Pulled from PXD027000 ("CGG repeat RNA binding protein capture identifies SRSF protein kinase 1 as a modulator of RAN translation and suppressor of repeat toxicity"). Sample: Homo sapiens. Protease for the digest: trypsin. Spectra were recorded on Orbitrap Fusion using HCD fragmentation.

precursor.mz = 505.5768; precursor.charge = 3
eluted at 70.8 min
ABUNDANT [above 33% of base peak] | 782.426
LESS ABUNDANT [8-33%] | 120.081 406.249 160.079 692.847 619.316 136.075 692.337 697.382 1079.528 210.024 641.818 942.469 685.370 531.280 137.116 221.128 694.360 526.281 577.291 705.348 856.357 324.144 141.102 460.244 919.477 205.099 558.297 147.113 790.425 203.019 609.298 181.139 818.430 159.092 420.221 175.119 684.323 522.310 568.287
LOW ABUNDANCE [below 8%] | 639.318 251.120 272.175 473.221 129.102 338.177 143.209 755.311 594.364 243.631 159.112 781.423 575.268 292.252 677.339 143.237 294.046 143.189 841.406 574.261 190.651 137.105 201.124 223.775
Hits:
#1 MTFSEHPYNNLR(+6): 0.99
PTMs: a heavy SILAC label on R12; Chemical formula: C60[13C]6H97N19O20S; Calculated monoisotopic mass: 1513.7079 Da; Explained intensity: 32%; Backbone bonds with an ion: 8 of 11; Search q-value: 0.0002; Residues whose order the peaks leave open: S4-E5, N9-L11
Ions assigned: 782.426 -> y6, 120.081 -> F immonium, 136.075 -> Y immonium, 692.337 -> y11++, 641.818 -> y10++, 685.370 -> y5, 460.244 -> y7++, 919.477 -> y7, 205.099 -> a2, 181.139 -> y1, 522.310 -> y4, 568.287 -> y9++